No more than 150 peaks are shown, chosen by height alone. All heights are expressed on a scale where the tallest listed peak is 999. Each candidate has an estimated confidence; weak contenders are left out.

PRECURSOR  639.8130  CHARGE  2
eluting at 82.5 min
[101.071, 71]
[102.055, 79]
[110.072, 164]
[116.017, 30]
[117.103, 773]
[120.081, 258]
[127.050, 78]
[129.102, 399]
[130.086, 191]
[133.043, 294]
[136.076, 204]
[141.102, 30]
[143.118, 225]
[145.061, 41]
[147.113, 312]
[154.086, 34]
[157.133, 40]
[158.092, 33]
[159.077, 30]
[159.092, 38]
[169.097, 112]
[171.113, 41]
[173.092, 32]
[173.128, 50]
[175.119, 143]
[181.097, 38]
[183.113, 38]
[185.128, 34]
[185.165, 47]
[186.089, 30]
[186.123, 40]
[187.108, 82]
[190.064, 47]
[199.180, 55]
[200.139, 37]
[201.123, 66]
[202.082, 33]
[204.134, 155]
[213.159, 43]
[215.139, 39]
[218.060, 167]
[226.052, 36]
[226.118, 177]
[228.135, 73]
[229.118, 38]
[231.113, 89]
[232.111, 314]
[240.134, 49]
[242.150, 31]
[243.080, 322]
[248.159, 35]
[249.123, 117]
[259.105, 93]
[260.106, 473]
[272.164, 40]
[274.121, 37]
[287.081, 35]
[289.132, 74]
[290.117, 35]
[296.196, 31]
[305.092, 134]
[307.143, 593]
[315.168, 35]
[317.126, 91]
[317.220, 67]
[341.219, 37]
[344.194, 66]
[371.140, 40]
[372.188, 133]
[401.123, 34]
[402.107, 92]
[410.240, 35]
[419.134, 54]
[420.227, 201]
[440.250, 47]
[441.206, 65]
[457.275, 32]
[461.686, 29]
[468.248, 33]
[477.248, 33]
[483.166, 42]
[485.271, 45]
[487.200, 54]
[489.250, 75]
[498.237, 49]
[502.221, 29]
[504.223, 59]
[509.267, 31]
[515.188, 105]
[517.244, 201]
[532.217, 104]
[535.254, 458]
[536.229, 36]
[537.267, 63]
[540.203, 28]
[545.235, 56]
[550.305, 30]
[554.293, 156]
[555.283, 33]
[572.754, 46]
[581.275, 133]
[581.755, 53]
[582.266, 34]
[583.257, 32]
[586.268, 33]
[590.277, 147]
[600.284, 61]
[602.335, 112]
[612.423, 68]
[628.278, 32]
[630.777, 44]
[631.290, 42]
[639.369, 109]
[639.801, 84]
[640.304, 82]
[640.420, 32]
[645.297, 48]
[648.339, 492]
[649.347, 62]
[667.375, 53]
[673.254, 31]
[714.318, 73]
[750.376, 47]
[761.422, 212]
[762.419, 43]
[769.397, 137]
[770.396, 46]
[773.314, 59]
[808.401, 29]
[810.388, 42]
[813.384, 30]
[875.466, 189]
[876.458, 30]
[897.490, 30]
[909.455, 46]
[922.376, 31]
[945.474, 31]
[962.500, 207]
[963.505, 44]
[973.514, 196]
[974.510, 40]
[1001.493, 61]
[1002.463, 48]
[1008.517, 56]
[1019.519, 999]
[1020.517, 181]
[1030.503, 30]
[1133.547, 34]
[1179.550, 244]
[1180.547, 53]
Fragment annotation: y1 at 147.113, y2 at 307.143, y3 at 420.227, y4 at 535.254, y5 at 648.339, y6 at 761.422, y7 at 875.466, y8 at 962.500, y9 at 1019.519, y10 at 1179.550, y10^2+ at 590.277, b2 at 260.106, b3 at 317.126, b6 at 631.290, y1-H2O at 129.102, y1-NH3 at 130.086, y2-NH3 at 290.117, y4-H2O at 517.244, y8-NH3 at 945.474, y10-H2O^2+ at 581.275, a2 at 232.111, a3 at 289.132, int(GS-H2O) at 127.050, int(GS) at 145.061, int(C(cam)G-CO) at 190.064, int(NL-CO) at 200.139, int(LS(fo)-CO) at 201.123, int(SN) at 202.082, int(C(cam)G) at 218.060, int(NL) at 228.135, int(LS(fo)) at 229.118, int(GSN) at 259.105, int(IC(cam)) at 274.121, int(C(cam)GS-H2O) at 287.081, int(C(cam)GS) at 305.092, int(SNL) at 315.168, int(NLL) at 341.219, int(GSNL) at 372.188, int(C(cam)GSN) at 419.134, Imm-C(cam) at 133.043, y5 13C at 649.347, y6 13C at 762.419, y8 13C at 963.505, y9 13C at 1020.517, y10 13C at 1180.547
Candidates, best first: {"VC(cam)GSNLLS(fo)IC(cam)K": "90%"}
PTMs: carbamidomethylation on C2, formylation on S8 and carbamidomethylation on C10; Molecular formula: C52H91N15O18S2; Theoretical neutral mass: 1277.6108 Da; Error: +0.5 ppm; Matched intensity: 51%; Backbone bonds with an ion: 10 of 10; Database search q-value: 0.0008; Observed mass: 1277.611 Da; Order not fixed by the main ion series: none

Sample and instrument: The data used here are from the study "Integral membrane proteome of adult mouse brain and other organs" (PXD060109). The origin of the sample is Mus musculus. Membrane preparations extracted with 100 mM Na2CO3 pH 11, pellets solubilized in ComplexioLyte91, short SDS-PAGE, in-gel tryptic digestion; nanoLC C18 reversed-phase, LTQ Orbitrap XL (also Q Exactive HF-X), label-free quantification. The sample: genotype: wild type; material: forebrain; extract: integral membrane fraction (carbonate-extracted); time: adult. Protease: trypsin.